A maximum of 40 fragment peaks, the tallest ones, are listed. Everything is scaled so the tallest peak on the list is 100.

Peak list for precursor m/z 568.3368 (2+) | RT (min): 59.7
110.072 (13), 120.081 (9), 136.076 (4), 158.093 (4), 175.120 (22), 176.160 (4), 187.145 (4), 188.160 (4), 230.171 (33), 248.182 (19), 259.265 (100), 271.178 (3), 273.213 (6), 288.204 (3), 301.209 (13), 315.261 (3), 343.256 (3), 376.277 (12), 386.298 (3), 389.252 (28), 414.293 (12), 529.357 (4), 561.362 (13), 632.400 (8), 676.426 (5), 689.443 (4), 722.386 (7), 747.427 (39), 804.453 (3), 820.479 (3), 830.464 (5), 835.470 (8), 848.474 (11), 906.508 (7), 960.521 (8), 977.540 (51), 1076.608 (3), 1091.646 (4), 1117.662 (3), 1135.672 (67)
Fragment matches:
120.08  imm(F)
158.09  y1-17
175.12  y1
230.17  tag ion
271.18  y2-17
273.21  a1
288.20  y2
301.21  b1
386.30  a2
389.25  y3
414.29  b2
561.36  b3
632.40  b4
722.39  y6
747.43  b5
820.48  a6
830.46  b6-18
835.47  y7
848.47  b6
1135.67  parent
Candidate: (tmt)-AIFADTLR [secure, 99%]
PTMs: a TMT 6/10/11-plex tag on the N-terminus
Intensity explained: 54%
Backbone bonds with an ion: 7 of 7
Protein match: Putative cysteine desulfurase IscS 1 (iscS1, O34599)
Position in protein: 269-276
Protein's organism: Bacillus subtilis
Precursor neutral mass: 1134.659 Da

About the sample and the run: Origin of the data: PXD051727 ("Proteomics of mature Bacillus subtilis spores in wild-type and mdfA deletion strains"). organism=Bacillus subtilis PY79. Spores lysed in 8 M urea, reduced with TCEP, alkylated with chloroacetamide, digested with LysC and trypsin, C18 desalted, TMT10plex labelled, high-pH reversed-phase fractionated into 8 fractions; nano-UPLC C18 with Orbitrap Fusion Lumos HCD data-dependent acquisition. Recorded for this sample: strain: PY79; material: mature spores; extract: high pH reversed-phase peptide fraction; fraction: 6. The digest was prepared with trypsin.